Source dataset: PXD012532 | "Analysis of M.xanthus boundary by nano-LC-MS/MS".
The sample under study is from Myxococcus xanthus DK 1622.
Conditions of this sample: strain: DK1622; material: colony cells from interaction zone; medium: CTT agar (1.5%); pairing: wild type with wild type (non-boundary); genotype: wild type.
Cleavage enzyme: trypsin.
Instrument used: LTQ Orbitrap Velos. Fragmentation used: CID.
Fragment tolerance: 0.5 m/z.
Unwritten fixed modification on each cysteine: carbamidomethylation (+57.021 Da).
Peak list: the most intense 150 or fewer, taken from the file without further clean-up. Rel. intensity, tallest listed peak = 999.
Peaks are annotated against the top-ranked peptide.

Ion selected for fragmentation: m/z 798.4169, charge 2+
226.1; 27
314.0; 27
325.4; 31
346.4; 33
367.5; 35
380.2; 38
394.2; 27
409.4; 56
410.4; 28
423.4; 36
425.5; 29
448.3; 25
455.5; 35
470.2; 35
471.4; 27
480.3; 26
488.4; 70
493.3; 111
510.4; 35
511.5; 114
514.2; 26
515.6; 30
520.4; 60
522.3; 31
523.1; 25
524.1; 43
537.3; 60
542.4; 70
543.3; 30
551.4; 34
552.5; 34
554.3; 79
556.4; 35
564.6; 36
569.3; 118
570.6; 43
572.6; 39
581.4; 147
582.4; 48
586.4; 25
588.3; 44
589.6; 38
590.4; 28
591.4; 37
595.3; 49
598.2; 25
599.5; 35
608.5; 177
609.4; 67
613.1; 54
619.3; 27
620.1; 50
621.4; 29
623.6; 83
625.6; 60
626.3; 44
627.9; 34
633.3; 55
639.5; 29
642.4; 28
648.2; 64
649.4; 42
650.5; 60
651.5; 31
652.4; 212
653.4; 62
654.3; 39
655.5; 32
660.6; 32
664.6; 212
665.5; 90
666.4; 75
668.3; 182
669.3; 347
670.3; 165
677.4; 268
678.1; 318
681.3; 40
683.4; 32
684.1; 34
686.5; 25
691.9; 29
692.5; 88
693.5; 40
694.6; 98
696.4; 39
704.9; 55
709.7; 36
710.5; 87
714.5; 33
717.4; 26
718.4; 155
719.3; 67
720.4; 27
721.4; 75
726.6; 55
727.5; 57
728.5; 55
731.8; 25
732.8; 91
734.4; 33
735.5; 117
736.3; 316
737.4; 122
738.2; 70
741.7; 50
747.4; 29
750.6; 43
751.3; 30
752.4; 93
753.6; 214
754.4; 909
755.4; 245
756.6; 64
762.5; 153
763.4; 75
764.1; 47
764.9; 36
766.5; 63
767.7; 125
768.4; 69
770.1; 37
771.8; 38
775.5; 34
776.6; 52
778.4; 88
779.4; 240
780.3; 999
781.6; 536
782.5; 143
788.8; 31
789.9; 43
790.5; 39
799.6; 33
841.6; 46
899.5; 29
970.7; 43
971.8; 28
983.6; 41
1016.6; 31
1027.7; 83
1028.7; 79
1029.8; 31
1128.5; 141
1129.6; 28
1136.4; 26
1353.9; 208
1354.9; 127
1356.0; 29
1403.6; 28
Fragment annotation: 488.4 y6; 1027.7 y13; 1128.5 y14 +T; 1353.9 y16 +PQ; 677.4 y16++; 569.3 b5; 626.3 b6 +G; 683.4 b7 +G; 668.3 y16-H2O++; 226.1 b2-NH3; 551.4 b5-H2O; 608.5 b6-H2O; 1129.6 y14 13C; 1354.9 y16 13C
Proposed peptides: {"NKPQTGGGTPAVAGAGGR": "fairly confident, 90%"}
PTMs: none; Elemental formula: C65H110N24O23; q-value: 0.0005; Protein's organism: Myxococcus xanthus; Observed mass: 1594.819 Da